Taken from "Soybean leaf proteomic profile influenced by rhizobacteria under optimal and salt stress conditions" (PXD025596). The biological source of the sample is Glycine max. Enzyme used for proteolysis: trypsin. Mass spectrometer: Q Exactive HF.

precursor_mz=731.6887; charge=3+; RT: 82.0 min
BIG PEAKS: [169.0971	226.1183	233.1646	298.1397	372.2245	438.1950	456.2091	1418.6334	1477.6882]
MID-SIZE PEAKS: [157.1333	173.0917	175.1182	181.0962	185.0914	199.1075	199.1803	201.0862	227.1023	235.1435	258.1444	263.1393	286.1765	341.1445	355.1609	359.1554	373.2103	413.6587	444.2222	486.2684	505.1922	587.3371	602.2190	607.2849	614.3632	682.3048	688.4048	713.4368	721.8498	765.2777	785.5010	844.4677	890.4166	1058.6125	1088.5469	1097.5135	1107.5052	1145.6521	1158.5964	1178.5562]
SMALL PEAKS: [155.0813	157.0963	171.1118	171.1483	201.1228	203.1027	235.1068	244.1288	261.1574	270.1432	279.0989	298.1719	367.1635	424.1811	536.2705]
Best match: FIPAEGTPEYDEMVKNPQK
Assignment confidence: 90%
Mods: none; Elemental formula: C98H149N23O32S; Calculated mass: 2192.0460 Da; Matched intensity: 39%; Precursor neutral mass: 2192.044 Da; Residues the ladder does not order: F1-I2, P3-T7, P8-Y10, D11-E12, P17-K19
Ions assigned: a2 233.1646, y2-NH3 258.1444, b2 261.1574, int. PAE 298.1397, int. PAEG 355.1609, int. AEGT 359.1554, y3 372.2245, int. PAEGT 456.2091, y4 486.2684, int. PEYD 505.1922, y9-NH3++ 536.2705, y5 614.3632, y11-NH3++ 682.3048, y6 713.4368, int. PEYDEM 765.2777, y7 844.4677, y9 1088.5469, y12 1477.6882